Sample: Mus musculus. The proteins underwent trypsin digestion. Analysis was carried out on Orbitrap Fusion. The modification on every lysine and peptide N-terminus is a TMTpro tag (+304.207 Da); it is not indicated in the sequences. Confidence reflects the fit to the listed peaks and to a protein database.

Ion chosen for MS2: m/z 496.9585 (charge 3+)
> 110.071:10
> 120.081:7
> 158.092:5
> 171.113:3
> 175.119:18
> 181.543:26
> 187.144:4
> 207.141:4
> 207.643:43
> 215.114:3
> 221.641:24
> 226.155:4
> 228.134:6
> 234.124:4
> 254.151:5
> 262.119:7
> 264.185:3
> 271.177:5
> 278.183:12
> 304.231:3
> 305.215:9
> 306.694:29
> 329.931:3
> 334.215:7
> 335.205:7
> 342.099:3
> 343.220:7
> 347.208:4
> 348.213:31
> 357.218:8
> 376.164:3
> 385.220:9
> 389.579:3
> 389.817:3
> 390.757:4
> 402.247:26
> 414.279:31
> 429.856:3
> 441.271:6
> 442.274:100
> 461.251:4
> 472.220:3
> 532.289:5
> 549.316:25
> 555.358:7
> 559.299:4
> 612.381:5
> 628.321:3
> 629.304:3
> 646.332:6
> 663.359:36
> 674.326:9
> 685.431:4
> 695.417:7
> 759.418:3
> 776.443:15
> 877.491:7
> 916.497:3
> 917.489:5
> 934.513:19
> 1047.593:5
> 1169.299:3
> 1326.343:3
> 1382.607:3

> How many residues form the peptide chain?
Length: 11 residues.

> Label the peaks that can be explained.
175.119 (y1+), 402.247 (y4+), 549.316 (y5+), 663.359 (y6+), 776.443 (y7+), 877.491 (y8+), 934.513 (y9+), 1047.593 (y10+), 442.274 (b1+), 221.641 (b1++), 555.358 (b2+), 278.183 (b2++), 612.381 (b3+), 306.694 (b3++), 357.218 (b4++), 158.092 (y1-NH3+), 271.177 (y2-NH3+), 385.220 (y4-NH3+), 532.289 (y5-NH3+), 646.332 (y6-NH3+), 759.418 (y7-NH3+), 916.497 (y9-H2O+), 917.489 (y9-NH3+), 695.417 (b4-H2O+), 348.213 (b4-H2O++), 414.279 (a1+), 171.113 (internal-LG), 228.134 (internal-LN), 234.124 (internal-NF-CO), 262.119 (internal-NF), 376.164 (internal-NFGG), 110.071 (imm. H), 120.081 (imm. F), 305.215 (tag ion)

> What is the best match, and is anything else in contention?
{"HLGTLNFGGIR": "99%"}

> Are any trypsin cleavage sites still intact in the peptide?
Count: 0.

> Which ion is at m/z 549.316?
Assignment for m/z 549.316: y5+, i.e. the last 5 residues (FGGIR), charge 1+.

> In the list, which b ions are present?
b1, b2, b3 and b4.